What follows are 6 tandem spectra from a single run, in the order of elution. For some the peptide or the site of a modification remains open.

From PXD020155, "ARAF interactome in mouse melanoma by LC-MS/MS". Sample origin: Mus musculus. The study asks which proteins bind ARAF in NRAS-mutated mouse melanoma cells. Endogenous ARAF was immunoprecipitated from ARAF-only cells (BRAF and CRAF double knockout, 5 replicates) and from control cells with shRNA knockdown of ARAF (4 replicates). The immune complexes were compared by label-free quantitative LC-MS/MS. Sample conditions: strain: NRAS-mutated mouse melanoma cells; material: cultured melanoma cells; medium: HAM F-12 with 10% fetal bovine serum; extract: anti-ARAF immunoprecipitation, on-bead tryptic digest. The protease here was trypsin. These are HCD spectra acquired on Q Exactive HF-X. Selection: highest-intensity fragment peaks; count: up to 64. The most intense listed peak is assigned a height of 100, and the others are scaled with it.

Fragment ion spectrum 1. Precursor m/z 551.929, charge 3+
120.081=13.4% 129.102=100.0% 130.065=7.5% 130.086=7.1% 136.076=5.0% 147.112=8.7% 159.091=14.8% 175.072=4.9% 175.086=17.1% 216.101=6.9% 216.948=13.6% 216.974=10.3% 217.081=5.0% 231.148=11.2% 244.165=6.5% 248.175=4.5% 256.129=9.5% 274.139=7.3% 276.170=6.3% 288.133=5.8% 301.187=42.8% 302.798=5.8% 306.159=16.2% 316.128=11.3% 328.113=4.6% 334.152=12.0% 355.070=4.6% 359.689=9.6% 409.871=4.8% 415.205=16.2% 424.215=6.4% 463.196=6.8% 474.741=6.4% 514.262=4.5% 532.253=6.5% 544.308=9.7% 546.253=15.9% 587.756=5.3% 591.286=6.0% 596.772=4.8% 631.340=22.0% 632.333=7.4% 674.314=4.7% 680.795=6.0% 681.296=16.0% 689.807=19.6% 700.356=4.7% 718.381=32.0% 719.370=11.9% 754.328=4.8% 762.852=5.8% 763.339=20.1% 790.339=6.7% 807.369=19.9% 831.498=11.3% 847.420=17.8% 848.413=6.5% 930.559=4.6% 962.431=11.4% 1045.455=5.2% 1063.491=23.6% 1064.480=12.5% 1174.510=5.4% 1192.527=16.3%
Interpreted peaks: 120.081: immonium F; 129.102: y1-H2O; 130.086: y1-NH3; 147.112: y1; 159.091: immonium W; 175.072: int. SS; 217.081: int. TD; 244.165: y2; 248.175: a2; 276.170: b2; 288.133: int. WE-CO; 301.187: y3; 306.159: int. FW-CO; 316.128: int. WE; 334.152: int. FW; 359.689: y7^2; 415.205: y8-H2O^2; 424.215: y8^2; 463.196: int. FWE; 532.253: y10^2; 544.308: y5; 546.253: precursor-NH3^3; 587.756: y11-H2O^2; 591.286: b4; 596.772: y11^2; 631.340: y6; 680.795: y12-H2O^2; 681.296: y12-NH3^2; 689.807: y12^2; 700.356: y7-H2O; 718.381: y7; 754.328: b13^2; 763.339: y13^2; 790.339: b6-NH3; 807.369: b6; 847.420: y8; 962.431: y9; 1063.491: y10; 1174.510: y11-H2O; 1192.527: y11
Matches:
1. KFWETDESSKDGPK (prob. 99%)
Theoretical neutral mass: 1652.7682 Da; Share of listed intensity explained: 75%; Backbone bonds with an ion: 12 of 13; Observed mass: 1652.765 Da; Order not shown by the fragments: K10-D11

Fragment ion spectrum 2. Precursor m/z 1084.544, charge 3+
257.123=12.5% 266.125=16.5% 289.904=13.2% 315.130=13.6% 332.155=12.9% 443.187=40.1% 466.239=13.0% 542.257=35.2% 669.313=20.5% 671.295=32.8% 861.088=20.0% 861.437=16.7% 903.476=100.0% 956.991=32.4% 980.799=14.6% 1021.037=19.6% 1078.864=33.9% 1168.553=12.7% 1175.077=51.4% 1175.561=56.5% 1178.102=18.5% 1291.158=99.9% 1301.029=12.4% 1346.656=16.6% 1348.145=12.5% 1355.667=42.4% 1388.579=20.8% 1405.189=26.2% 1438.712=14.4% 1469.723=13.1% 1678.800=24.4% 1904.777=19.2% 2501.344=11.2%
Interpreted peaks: 257.123: int. QQ; 315.130: b3; 443.187: b4; 542.257: b5; 669.313: int. PEGQEK; 671.295: b6; 903.476: y8; 956.991: y18^2; 1021.037: y19^2; 1078.864: precursor-NH3^3; 1175.077: b22^2; 1178.102: y22^2; 1291.158: y24^2; 1346.656: y25-H2O^2; 1355.667: y25^2; 1405.189: y26^2
Matches:
1. DAQQVEPEGQEKPSPAVVRSTDPETAKETK (prob. 90%)
Theoretical neutral mass: 3250.5953 Da; Share of listed intensity explained: 66%; Backbone bonds with an ion: 8 of 29; Observed mass: 3250.610 Da; Order not shown by the fragments: D1-Q3, P7-E8, G9-E11, P13-D22, P23-K30

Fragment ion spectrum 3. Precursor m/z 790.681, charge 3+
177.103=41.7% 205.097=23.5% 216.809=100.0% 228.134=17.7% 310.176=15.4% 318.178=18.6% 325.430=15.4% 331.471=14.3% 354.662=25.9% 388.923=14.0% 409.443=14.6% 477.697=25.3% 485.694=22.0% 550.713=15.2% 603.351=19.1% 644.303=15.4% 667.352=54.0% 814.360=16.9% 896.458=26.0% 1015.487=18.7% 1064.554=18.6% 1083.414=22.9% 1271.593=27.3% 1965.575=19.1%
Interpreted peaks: 310.176: y2; 354.662: b6^2; 477.697: b8^2; 603.351: y5-CH4SO; 644.303: y10^2; 667.352: y5; 896.458: y7; 1083.414: b9
Matches:
1. RNGHNEMDEPM[+15.9949]FTQPLM[+15.9949]YK (prob. 85%)
2. anything else (prob. 15%)
Theoretical neutral mass: 2369.0239 Da; Share of listed intensity explained: 34%; Backbone bonds with an ion: 6 of 18; Observed mass: 2369.021 Da; Order not shown by the fragments: R1-E6, M7-D8, P10-F12, T13-Q14, P15-M17, Y18-K19

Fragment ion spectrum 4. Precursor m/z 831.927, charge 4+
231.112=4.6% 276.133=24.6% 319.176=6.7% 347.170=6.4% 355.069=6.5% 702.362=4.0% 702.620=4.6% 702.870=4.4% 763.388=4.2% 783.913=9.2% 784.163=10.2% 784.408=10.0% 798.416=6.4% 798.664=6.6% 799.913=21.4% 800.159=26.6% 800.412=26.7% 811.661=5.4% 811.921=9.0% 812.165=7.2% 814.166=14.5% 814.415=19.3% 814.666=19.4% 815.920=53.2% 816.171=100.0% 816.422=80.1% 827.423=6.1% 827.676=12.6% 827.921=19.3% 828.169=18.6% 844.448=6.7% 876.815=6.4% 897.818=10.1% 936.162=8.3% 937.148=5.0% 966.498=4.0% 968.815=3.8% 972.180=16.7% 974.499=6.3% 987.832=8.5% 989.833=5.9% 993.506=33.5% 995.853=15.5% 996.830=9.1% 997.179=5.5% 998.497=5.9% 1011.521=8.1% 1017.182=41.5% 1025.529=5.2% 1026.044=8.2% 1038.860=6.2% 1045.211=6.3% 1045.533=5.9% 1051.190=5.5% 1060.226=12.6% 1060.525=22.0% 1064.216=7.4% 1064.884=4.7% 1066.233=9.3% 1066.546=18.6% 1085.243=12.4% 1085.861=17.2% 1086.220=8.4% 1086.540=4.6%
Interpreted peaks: 276.133: b3; 319.176: a4; 347.170: b4; 702.362: y7-CH4SO; 799.913: y30^4; 800.159: y30^4 isotope; 800.412: y30^4 2nd isotope; 814.166: y31^4; 814.415: y31^4 isotope; 814.666: y31^4 2nd isotope; 815.920: precursor-CH4SO^4; 816.171: precursor-CH4SO^4 isotope; 816.422: precursor-CH4SO^4 2nd isotope; 827.423: y15^2; 827.676: precursor-NH3^4; 827.921: b17-NH3^2; 897.818: y25^3; 936.162: y26^3; 974.499: y27^3; 993.506: y28^3; 998.497: b29^3; 1017.182: y29^3; 1025.529: y19^2
Matches:
1. AGFAGDDAPRAVFPSIVGRPRHQGVM[+15.9949]VGMGQK (prob. 55%)
2. AGFAGDDAPRAVFPSIVGRPRHQGVMVGM[+15.9949]GQK (prob. 35%)
Observed mass: 3323.679 Da

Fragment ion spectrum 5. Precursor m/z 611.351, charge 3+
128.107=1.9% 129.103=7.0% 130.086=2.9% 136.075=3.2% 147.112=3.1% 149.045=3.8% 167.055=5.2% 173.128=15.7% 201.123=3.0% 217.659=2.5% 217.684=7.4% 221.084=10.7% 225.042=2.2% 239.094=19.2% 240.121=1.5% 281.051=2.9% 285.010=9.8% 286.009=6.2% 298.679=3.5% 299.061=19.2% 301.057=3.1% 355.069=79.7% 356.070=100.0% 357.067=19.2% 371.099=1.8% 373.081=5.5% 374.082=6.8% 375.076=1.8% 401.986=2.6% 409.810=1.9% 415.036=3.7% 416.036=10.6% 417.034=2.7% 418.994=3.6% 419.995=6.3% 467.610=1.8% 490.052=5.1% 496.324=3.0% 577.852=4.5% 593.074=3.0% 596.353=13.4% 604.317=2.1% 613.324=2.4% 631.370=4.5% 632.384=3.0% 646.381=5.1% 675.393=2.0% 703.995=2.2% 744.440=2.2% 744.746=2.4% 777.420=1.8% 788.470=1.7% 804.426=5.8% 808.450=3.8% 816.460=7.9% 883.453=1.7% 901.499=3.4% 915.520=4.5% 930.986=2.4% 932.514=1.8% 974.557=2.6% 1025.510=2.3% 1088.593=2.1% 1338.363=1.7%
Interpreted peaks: 129.103: y1-H2O; 130.086: y1-NH3; 147.112: y1; 173.128: y3^2; 201.123: b2; 631.370: y6; 804.426: b7; 816.460: y15^2; 915.520: y9; 974.557: b9; 1088.593: b10
Matches:
1. SINSRVFIGNLNTAVVK (prob. 90%)
Theoretical neutral mass: 1831.0316 Da; Share of listed intensity explained: 12%; Backbone bonds with an ion: 8 of 16; Observed mass: 1831.031 Da; Order not shown by the fragments: S1-I2, N3-F7, N12-A14

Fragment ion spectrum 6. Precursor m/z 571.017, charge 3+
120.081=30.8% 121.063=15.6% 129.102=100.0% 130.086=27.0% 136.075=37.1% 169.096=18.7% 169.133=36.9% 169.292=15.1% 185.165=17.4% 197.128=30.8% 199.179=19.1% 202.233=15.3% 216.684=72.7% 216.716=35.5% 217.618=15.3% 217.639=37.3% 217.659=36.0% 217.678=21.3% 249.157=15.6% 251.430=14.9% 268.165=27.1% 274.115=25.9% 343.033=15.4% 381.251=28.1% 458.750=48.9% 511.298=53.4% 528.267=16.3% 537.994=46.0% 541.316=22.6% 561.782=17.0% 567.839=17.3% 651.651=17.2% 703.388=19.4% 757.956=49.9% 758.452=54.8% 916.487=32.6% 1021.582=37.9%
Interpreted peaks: 169.133: a2; 197.128: b2; 511.298: y10^2; 537.994: y16^3; 567.839: y11^2; 757.956: y15^2; 758.452: y15^2 isotope; 1021.582: y10
Matches:
1. VPPAVIIPPAAPLSGRR (prob. 60%)
2. anything else (prob. 40%)
Observed mass: 1710.029 Da